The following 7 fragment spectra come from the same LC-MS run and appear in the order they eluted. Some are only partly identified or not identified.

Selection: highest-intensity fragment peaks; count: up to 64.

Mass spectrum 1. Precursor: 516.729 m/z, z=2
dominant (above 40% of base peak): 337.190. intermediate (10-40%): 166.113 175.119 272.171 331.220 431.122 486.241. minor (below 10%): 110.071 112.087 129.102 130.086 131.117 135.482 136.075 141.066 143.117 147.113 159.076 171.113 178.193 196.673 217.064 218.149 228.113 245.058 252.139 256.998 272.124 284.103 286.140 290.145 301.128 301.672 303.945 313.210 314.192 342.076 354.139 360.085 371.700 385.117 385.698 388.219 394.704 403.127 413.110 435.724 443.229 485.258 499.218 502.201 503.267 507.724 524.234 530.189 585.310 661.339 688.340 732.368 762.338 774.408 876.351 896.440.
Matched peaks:
- 175.119: y1
- 331.220: y2
- 503.267: y4
- 252.139: y4^2
- 301.672: y5^2
- 337.190: y6^2
- 394.704: y7^2
- 245.058: b2
- 360.085: b3
- 431.122: b4
- 530.189: b5
- 313.210: y2-H2O
- 314.192: y2-NH3
- 485.258: y4-H2O
- 486.241: y4-NH3
- 585.310: y5-NH3
- 385.698: y7-H2O^2
- 342.076: b3-H2O
- 413.110: b4-H2O
- 217.064: a2
- 403.127: a4
- 507.724: precursor-H2O^2
- 143.117: AV-CO internal
- 171.113: AV internal
- 272.124: VGD internal
- 286.140: DAV internal
- 112.087: immonium R-NH3
Sequence: C(pyrocam)TDAVGDRR - fair

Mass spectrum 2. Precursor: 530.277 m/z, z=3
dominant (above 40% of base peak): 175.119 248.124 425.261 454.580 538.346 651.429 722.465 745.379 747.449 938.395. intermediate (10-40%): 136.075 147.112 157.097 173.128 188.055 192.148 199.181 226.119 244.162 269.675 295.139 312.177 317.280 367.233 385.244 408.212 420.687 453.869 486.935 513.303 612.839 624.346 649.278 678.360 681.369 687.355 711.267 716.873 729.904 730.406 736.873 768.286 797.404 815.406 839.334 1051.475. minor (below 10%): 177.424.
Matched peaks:
- 175.119: y1
- 312.177: y2
- 425.261: y3
- 538.346: y4
- 269.675: y4^2
- 651.429: y5
- 722.465: y6
- 716.873: y13^2
- 745.379: y14^2
- 157.097: b2
- 938.395: b10
- 1051.475: b11
Sequence: VGN(deam)GHSNEAALILHR - fair or VGNGHSN(deam)EAALILHR - speculative
Same sequence; the site is what is uncertain.

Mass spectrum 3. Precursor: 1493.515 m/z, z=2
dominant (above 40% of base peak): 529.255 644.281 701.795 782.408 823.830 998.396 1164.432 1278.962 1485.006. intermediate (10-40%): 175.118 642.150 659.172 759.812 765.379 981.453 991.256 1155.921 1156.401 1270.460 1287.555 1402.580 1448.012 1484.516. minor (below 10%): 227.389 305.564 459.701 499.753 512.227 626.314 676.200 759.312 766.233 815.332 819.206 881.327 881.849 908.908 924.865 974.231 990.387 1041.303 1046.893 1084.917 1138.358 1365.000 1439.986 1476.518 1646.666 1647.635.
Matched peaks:
- 175.118: y1
- 529.255: y4
- 782.408: y6
- 1287.555: y10
- 1402.580: y11
- 759.312: y12^2
- 1646.666: y13
- 823.830: y13^2
- 881.327: y14^2
- 924.865: y15^2
- 998.396: y16^2
- 1164.432: y19^2
- 1278.962: y21^2
- 1365.000: y23^2
- 659.172: b6
- 819.206: b7
- 991.256: b9
- 512.227: y4-NH3
- 765.379: y6-NH3
- 981.453: y8-NH3
- 815.332: y13-NH3^2
- 1046.893: y17-H2O^2
- 1155.921: y19-NH3^2
- 1270.460: y21-NH3^2
- 642.150: b6-NH3
- 974.231: b9-NH3
- 1484.516: precursor-H2O^2
- 1485.006: precursor-NH3^2
- 759.812: y12^2 13C
Sequence: C(cam)N(-nh3)GDNDC(cam)GDFSDEDDC(cam)ESEPRPPC(cam)R - tentative or C(cam)NGDN(-nh3)DC(cam)GDFSDEDDC(cam)ESEPRPPC(cam)R - speculative
Same sequence; the site is what is uncertain.

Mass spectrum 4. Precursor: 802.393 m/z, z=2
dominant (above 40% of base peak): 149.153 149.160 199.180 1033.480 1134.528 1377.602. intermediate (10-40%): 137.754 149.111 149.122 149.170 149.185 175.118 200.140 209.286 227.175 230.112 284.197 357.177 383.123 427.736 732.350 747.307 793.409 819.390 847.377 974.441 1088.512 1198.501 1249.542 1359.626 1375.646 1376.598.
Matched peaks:
- 175.118: y1
- 732.350: y6
- 847.377: y7
- 1033.480: y9
- 1134.528: y10
- 1249.542: y11
- 1377.602: y13
- 227.175: b2
- 284.197: b3
- 199.180: a2
- 357.177: LGAD internal
Sequence: ILGADTSVDLEET(fo)GR - fair

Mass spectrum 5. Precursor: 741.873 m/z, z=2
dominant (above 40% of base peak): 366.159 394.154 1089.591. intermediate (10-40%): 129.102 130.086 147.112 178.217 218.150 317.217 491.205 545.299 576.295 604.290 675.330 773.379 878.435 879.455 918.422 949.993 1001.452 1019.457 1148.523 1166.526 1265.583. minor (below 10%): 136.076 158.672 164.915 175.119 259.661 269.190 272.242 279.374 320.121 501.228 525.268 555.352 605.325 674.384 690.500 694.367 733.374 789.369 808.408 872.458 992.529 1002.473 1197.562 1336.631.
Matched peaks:
- 147.112: y1
- 218.150: y2
- 317.217: y3
- 879.455: y8
- 992.529: y9
- 1089.591: y10
- 545.299: y10^2
- 394.154: b3
- 491.205: b4
- 604.290: b5
- 675.330: b6
- 789.369: b7
- 1019.457: b9
- 1166.526: b10
- 1265.583: b11
- 1336.631: b12
- 129.102: y1-H2O
- 130.086: y1-NH3
- 1001.452: b9-H2O
- 501.228: b9-H2O^2
- 1148.523: b10-H2O
- 366.159: a3
- 576.295: a5
- 525.268: PLANE internal
Sequence: C(pyrocam)LHPLANETFVAK - fair

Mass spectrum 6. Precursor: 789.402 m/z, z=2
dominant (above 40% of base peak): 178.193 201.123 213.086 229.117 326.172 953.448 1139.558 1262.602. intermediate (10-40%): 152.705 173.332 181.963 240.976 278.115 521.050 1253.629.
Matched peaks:
- 953.448: y8
- 1139.558: y10
- 213.086: b2
- 326.172: b3
Sequence: PDILSVSSC(cam)PALYR - good

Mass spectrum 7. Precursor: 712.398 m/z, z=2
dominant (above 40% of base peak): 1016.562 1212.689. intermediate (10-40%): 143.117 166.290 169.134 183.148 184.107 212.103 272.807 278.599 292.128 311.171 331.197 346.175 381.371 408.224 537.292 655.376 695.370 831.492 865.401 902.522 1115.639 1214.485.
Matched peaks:
- 831.492: y7
- 902.522: y8
- 1016.562: y9
- 1115.639: y10
- 1212.689: y11
- 655.376: y12^2
- 212.103: b2
- 408.224: b4
- 292.128: b3-NH3
- 184.107: a2
- 311.171: PVN internal
Sequence: NPPVNAIS(fo)TTLLR - tentative or NPPVNAISTT(fo)LLR - speculative or NPPVNAIST(fo)TLLR - speculative
Same sequence; the site is what is uncertain.

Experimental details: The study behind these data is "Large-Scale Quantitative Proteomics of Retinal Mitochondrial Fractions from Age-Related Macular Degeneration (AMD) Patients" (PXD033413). Sampled organism(s): Homo sapiens. The proteins underwent trypsin digestion. What were the spectra measured on? Orbitrap Fusion Lumos.